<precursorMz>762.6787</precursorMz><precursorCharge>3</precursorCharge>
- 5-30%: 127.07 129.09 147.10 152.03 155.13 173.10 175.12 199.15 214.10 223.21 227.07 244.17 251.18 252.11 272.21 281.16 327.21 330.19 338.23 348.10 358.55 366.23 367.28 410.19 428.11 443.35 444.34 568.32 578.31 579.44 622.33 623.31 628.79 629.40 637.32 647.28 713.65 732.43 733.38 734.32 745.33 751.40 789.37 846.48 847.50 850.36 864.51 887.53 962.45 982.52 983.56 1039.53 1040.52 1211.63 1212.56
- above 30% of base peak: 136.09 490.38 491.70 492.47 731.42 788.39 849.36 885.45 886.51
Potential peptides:
1) HISS[+79.9663]SQELLGDGPPGPGSPMSR (confidence 0.45)
2) HISSS[+79.9663]QELLGDGPPGPGSPMSR (confidence 0.40)
3) HIS[+79.9663]SSQELLGDGPPGPGSPMSR (confidence 0.15)
Source protein: Caskin-1 (Caskin1, Q6P9K8)
Species: Mus musculus
Fragment assignments (best match): 885.45 is y9, 886.51 is y9 isotope, 491.70 is y10 2+, 731.42 is y7, 788.39 is y8, 849.36 is b7, 490.38 is y4, 962.45 is b8, 251.18 is b2, 443.35 is y9 2+, 175.12 is y1, 982.52 is y10, 366.23 is y7 2+, 789.37 is y8 isotope, 223.21 is a2, 622.33 is b6-H3PO4, 1039.53 is y11, 983.56 is y10 isotope, 850.36 is b7 isotope, 732.43 is y7 isotope, 1040.52 is y11 isotope, 864.51 is b8-H3PO4, 1211.63 is y13, 338.23 is b3, 846.48 is b17-H2O 2+, 1212.56 is y13 isotope, 751.40 is b7-H3PO4

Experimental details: Sample origin: Mus musculus. The mass spectrometer used for acquisition was Orbitrap Fusion Lumos. Fragments were measured at unit resolution, so match them within 0.5 m/z.